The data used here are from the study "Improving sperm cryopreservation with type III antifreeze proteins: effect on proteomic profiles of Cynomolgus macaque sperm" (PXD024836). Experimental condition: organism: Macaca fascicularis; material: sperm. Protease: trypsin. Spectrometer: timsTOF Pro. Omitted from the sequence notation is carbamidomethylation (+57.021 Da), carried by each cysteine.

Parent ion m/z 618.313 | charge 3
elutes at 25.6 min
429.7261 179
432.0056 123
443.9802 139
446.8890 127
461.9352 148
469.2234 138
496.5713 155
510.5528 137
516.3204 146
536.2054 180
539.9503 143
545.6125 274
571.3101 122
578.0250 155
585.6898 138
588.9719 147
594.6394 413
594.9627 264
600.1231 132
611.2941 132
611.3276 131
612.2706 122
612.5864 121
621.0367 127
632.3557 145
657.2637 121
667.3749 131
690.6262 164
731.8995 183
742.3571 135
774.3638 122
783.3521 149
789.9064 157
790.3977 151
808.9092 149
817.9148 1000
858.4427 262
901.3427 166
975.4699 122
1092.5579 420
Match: AFGDELKPHPELEAATK
Estimated confidence: fairly high
Mods: none | Chemical formula: C83H129N21O27 | Backbone bonds with an ion: 7 of 16
Assigned peaks:
m/z 632.3557: y6
m/z 667.3749: y12 2+
m/z 731.8995: y13 2+
m/z 817.9148: y15 2+
m/z 594.6394: y16 3+
m/z 858.4427: b8
m/z 429.7261: b8 2+
m/z 1092.5579: b10
m/z 611.2941: b11 2+
m/z 808.9092: y15-H2O 2+